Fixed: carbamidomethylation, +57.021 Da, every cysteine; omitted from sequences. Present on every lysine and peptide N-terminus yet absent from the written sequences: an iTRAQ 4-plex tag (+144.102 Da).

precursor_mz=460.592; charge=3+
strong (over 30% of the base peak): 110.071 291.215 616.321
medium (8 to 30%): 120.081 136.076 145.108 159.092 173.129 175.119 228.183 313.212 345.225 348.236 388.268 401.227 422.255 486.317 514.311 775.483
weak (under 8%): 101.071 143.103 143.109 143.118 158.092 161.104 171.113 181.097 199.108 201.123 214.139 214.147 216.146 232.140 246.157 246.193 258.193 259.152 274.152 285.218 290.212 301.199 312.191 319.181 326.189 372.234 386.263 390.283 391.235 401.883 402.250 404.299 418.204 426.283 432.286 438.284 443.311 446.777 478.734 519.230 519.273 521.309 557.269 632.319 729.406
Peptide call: AAGGLHLPSWAR
Probability correct: 0.99
Elemental formula: C60[13C]3H98N19[15N]O15
Matched intensity: 37%
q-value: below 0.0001
Protein: Uncharacterized protein KIAA2013 (Kiaa2013, Q91X21)
Protein positions: 43-54
Taxon: Mus musculus
Peaks accounted for: immonium H = 110.071; whole tag = 145.108; y1-17 = 158.092; immonium W = 159.092; y1 = 175.119; b1 = 216.146; y2 = 246.157; b6^2 = 326.189; b4 = 401.227; b8-18^2 = 422.255; a5 = 486.317; b5 = 514.311; y4 = 519.273; y5 = 616.321; y6 = 729.406

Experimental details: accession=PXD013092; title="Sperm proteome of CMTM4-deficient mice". Sample species: Mus musculus. The sample: material: sperm; itraq mix: Cmtm4 knockout and wild type. The protein sample was treated with trypsin for digestion. Instrument | Q Exactive.